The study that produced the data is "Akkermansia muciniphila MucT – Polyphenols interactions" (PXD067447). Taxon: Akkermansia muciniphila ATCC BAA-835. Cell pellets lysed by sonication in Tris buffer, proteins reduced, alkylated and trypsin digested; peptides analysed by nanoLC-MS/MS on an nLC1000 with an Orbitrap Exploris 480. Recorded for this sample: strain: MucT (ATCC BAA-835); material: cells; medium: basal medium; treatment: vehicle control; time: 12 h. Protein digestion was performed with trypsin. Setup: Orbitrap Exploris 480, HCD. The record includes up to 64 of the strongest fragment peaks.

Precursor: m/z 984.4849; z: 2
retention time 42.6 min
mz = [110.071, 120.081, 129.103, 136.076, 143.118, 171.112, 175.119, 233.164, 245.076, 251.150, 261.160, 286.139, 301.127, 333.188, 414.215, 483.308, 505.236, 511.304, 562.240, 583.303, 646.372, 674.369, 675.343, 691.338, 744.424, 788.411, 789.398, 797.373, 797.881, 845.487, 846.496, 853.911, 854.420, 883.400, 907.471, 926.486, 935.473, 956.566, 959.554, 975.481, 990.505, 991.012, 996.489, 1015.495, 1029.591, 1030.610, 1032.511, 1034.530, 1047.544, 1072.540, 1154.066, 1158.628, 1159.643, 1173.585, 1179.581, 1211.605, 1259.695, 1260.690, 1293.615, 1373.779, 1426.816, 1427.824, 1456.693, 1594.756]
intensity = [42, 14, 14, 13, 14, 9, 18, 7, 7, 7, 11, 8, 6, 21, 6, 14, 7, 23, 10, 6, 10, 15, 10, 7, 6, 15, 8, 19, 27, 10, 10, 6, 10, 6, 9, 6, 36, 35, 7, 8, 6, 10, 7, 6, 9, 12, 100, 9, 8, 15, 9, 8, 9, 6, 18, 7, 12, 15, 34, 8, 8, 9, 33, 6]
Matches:
  FILHYNFPPFSVGDTGR as its M+1 isotope, very likely
Formula: C94H131N23O24
Calculated monoisotopic mass: 1965.9737 Da
Bond coverage: 10 of 16
Source protein: Polyribonucleotide nucleotidyltransferase (pnp, B2UNA9)
Position in protein: 377-393
Taxon: Akkermansia muciniphila
Neutral mass: 1966.955 Da (M+1 peak)
Order taken from the database: F1-I2, P8-F10, S11-V12, G13-D14, T15-G16
Identified fragments:
175.119  y1 +R
333.188  y3 +TG
505.236  y5 +GD
691.338  y7 +SV
1179.581  y11
1293.615  y12 +N
1456.693  y13 +Y
797.373  y14^2+ +H
853.911  y15^2+ +L
261.160  b2 +FI
511.304  b4 +LH
674.369  b5 +Y
788.411  b6 +N
935.473  b7 +F
1015.495  b8-NH3
233.164  a2
483.308  a4
646.372  a5
975.481  precursor-NH3^2+
251.150  internal LH
301.127  internal HY
414.215  internal LHY
562.240  internal HYNF
110.071  immonium H
120.081  immonium F
136.076  immonium Y
797.881  y14^2+ M+1
854.420  y15^2+ M+1